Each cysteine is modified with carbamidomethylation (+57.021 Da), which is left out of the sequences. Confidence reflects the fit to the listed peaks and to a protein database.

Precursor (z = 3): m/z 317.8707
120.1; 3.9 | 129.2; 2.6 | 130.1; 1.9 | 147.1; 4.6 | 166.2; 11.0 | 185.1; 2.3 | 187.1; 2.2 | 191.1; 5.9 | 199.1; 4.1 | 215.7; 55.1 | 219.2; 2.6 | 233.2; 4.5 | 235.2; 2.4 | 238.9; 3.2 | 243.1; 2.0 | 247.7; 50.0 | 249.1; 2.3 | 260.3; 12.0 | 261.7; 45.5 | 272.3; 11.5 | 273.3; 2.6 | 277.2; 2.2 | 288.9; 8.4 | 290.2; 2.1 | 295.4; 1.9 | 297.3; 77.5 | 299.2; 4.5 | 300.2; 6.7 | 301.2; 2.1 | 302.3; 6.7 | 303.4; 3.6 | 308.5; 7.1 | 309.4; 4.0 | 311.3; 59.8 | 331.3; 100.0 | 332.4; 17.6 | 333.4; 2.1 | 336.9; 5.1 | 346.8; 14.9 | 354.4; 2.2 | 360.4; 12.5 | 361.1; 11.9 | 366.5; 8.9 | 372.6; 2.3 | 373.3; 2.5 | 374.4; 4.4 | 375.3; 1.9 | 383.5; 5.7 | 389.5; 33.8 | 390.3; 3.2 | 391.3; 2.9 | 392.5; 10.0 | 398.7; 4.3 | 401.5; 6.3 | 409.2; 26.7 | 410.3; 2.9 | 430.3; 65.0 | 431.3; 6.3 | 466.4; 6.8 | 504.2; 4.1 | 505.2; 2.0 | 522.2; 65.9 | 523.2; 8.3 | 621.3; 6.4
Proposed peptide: SHAILVALK [almost certain, 99%]
Precursor error: -1.1 ppm
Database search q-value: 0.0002
Measured neutral mass: 950.590 Da
Peaks accounted for:
mz,ion
147.1,y1
260.3,y2
331.3,y3
166.2,y3++
430.3,y4
215.7,y4++
272.3,y5++
288.9,y8+++
409.2,b4
522.2,b5
261.7,b5++
621.3,b6
311.3,b6++
346.8,b7++
410.3,b4 isotope
431.3,y4 isotope
523.2,b5 isotope

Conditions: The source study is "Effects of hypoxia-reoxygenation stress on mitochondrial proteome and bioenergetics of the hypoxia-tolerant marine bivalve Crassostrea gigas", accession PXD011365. Source species: Magallana gigas. Sample conditions: material: gill mitochondria; extract: phosphoprotein-enriched mitochondrial proteins. Enzymatic digestion was performed using trypsin. Fragments were measured at unit resolution, so match them within 0.5 m/z.